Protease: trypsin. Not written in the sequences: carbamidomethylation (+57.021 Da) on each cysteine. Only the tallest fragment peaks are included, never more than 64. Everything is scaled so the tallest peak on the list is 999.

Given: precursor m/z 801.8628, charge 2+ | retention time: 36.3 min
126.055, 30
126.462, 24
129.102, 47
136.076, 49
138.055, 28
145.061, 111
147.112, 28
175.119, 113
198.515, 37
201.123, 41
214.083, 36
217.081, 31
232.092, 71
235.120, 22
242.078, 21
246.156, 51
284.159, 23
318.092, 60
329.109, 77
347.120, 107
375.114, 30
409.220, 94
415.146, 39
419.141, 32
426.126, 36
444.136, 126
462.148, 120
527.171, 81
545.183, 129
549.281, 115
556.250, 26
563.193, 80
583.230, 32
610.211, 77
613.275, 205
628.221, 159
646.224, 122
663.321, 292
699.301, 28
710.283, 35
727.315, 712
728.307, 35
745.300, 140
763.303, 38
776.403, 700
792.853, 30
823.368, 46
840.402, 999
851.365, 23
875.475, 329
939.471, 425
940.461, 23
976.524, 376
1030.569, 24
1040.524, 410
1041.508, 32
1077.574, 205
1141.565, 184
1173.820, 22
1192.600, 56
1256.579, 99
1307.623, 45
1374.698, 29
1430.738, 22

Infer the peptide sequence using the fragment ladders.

The precursor ion at m/z 801.8628 carries charge 2+, so its neutral mass is 1601.711 Da.

y-ion series, C-terminus onward, starting at 19.018 (water plus a proton):
y1 175.119: +156.101 = R
y2 246.156: +71.037 = A
y3 409.220: +163.064 = Y
y4 556.250: +147.030 = M(+15.99)
y5 613.275: +57.025 = G
y6 727.315: +114.040 = N
y7 840.402: +113.087 = L/I
y8 939.471: +99.069 = V
y9 1040.524: +101.053 = T
y10 1141.565: +101.041 = T
y11 1256.579: +115.014 = D
Difference between MH+ and the last y ion: 346.14 = a gap (residues unknown)

From a start of one proton (1.007), the b ions read from the N-terminal end:
b2 145.061: +144.054 = a gap that fits G + S (order open)
b3 232.092: +87.031 = S
b4 347.120: +115.028 = D
b5 462.148: +115.028 = D
b6 563.193: +101.045 = T
b8 763.303: +200.110 = a gap that fits L/I + S, or T + V (order open)

These steps get as far as [144.054 Da]SDDTTVLNGM[Oxidation]YAR, leaving the gaps open. L = Leu or Ile.

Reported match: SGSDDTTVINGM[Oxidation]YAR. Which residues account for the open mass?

SG accounts for the 144.054 gap (calc. 144.053).
Calculated mass 1601.699 Da; observed 1601.711 Da.

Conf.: highly likely
Fragment ions:
y7: 840.402
y6: 727.315
y7-CH4SO: 776.403
y8: 939.471
y9: 1040.524
y9-CH4SO: 976.524
y8-CH4SO: 875.475
y6-CH4SO: 663.321
y10-CH4SO: 1077.574
y5: 613.275
y10: 1141.565
b8-H2O: 745.300
b6-H2O: 545.183
b5-H2O: 444.136
b7-H2O: 646.224
b5: 462.148
y5-CH4SO: 549.281
y1: 175.119
b2: 145.061
b4: 347.120
y11: 1256.579
y3: 409.220
b6: 563.193
b4-H2O: 329.109
b3: 232.092
int. SDD: 318.092
y11-CH4SO: 1192.600
y2: 246.156
imm Y: 136.076
y7-NH3: 823.368
y12-CH4SO: 1307.623
int. TV: 201.123
b8: 763.303
b3-H2O: 214.083
y6-NH3: 710.283
int. SDDT: 419.141
int. DT: 217.081
int. GSDD: 375.114
precursor-H2O++: 792.853
y4: 556.250